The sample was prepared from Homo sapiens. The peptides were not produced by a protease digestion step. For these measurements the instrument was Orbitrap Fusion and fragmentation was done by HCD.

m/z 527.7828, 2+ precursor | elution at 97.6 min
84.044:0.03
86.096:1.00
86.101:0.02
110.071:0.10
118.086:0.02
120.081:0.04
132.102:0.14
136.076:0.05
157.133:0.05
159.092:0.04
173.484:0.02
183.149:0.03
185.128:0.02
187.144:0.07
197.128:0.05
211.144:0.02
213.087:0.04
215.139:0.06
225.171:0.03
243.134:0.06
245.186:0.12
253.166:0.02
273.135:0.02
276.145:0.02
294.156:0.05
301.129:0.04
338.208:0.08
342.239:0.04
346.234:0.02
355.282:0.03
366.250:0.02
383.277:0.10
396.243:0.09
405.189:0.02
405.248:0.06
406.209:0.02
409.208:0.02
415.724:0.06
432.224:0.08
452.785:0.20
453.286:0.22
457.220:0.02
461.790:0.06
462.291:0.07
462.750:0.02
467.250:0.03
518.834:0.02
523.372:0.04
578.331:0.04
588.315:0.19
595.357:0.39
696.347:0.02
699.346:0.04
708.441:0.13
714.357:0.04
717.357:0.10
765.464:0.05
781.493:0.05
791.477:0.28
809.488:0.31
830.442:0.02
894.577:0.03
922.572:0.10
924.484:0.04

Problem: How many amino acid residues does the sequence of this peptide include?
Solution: 9 residues long.

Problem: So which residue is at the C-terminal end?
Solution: L/I (leucine or isoleucine).

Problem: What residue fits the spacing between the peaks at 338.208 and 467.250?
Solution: It works out to 129.042, which fits glutamate (E) (residue mass 129.043).

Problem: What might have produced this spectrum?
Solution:
1) (pyro)-QILEGVHYL (confidence 0.99)

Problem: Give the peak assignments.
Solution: a1 = 84.044, immonium L/I = 86.096, immonium H = 110.071, y1 = 132.102, immonium Y = 136.076, a2 = 197.128, int GVH = 294.156, b3 = 338.208, y7^2 = 415.724, y3 = 432.224, int GVHY = 457.220, b4 = 467.250, y5 = 588.315, y6-H2O = 699.346, y6 = 717.357, y7 = 830.442

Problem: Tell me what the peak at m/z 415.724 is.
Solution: Peak at m/z 415.724, assigned y7^2: the last 7 residues (LEGVHYL), charge 2+.

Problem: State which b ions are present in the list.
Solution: b3 and b4.